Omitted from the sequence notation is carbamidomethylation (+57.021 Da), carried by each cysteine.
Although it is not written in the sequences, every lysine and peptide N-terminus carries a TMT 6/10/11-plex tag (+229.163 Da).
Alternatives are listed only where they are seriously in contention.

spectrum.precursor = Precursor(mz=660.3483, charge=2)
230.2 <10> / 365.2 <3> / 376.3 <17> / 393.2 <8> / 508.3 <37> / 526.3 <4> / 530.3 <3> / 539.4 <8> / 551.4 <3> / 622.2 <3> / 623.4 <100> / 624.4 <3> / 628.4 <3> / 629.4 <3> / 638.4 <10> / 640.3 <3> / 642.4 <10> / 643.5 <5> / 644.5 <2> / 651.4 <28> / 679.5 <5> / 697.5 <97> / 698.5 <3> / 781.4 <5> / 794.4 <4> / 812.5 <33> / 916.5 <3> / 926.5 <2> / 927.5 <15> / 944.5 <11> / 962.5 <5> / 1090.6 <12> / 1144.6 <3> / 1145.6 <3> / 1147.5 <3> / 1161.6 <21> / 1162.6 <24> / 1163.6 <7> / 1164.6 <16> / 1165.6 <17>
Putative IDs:
1. YDDGTYK - 99%
Molecular formula: C54[13C]8H92N10[15N]2O19 | Calculated mass: 1318.6811 Da | Mass error: +0.7 ppm | Explained intensity: 70% | Species: Homo sapiens | Measured neutral mass: 1318.682 Da | Order not shown by the fragments: none
Peak labels:
  365.2 a1
  376.3 y1
  393.2 b1
  508.3 b2
  539.4 y2
  623.4 b3
  624.4 b3 13C
  640.3 y3
  651.4 precursor-H2O++
  679.5 y4-H2O
  697.5 y4
  698.5 y4 13C
  781.4 b5
  794.4 y5-H2O
  812.5 y5
  916.5 a6
  926.5 b6-H2O
  927.5 y6
  944.5 b6

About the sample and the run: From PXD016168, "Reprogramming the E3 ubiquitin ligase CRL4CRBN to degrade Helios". The material is from Homo sapiens. Sample details: run type: fraction series; strain: Jurkat; material: cells; health: T-cell acute lymphoblastic leukemia cell line; time: 4 hours; tmt channels: vehicle (DMSO) x3, ALV1 1 µM, ALV2 1 µM; fraction: 24. For digestion, trypsin was used. Instrument: Orbitrap Fusion Lumos (fragmentation by CID). Fragments were measured at unit resolution, so match them within 0.5 m/z.